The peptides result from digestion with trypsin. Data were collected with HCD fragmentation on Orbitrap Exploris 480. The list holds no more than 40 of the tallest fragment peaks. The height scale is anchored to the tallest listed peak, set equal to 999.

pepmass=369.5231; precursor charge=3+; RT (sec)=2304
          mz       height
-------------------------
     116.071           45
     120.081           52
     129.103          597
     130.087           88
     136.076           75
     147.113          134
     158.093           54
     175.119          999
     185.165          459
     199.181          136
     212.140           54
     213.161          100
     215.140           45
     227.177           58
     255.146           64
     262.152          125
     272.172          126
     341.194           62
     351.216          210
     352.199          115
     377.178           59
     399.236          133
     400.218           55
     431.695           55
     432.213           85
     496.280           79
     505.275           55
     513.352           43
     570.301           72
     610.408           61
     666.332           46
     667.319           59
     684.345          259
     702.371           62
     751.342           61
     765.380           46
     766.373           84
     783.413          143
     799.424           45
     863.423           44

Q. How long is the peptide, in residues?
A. Residue count: 9.

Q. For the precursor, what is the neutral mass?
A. The m/z less the proton mass (1.00728), all multiplied by 3, is 1105.547 Da.

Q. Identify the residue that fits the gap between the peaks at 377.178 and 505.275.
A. The gap equals 128.097 and corresponds to lysine (K), which has a residue mass of 128.095.

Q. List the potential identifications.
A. LLEDMKDSR, probability 99%

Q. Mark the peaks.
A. y1 175.119; a2 199.181; y2 262.152; y6 751.342; y3 377.178; b2 227.177; y4 505.275; y7-18^2 431.695; y1-17 158.093
Probably mixed in: VILVNTQGHK [z=3] - y1 147.113; b2 213.161; y3 341.194; y5 570.301; y6 684.345; y7 783.413